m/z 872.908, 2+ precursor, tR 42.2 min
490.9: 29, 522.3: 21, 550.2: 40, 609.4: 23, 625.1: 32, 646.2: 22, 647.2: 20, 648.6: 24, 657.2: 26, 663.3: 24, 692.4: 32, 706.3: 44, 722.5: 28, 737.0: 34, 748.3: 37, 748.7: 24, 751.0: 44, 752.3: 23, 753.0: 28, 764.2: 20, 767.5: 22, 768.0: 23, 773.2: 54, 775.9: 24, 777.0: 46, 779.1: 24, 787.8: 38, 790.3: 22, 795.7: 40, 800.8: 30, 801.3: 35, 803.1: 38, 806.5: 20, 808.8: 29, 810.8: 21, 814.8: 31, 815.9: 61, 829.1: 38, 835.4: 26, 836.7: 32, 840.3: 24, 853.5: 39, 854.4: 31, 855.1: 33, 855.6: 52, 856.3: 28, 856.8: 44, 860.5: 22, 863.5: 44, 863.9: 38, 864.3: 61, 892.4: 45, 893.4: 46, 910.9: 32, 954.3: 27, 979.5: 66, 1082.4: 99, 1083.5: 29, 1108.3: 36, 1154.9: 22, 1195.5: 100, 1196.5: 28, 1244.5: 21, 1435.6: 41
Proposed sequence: ITGDYLCSPEENIYK (confident)
Mods: none; Calculated monoisotopic mass: 1743.8026 Da; Bond coverage: 5 of 14; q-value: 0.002; Precursor neutral mass: 1743.801 Da; Order not fixed by the main ion series: I1-Y5, P9-I13, Y14-K15
Interpreted peaks: {"522.3": "a5", "550.2": "b5", "663.3": "b6", "835.4": "b8-H2O", "853.5": "b8", "863.9": "precursor-H2O++", "892.4": "y7", "979.5": "y8", "1082.4": "y9", "1083.5": "y9 M+1", "1195.5": "y10", "1196.5": "y10 M+1", "1435.6": "b13"}

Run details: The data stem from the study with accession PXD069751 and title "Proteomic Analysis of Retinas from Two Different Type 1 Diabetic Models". The biological material was derived from Mus musculus. Conditions of this sample: material: retina. Proteins were proteolysed with trypsin. The spectra come from Orbitrap Eclipse, and fragmentation was by CID. Expect fragment mass errors of up to 0.5 m/z.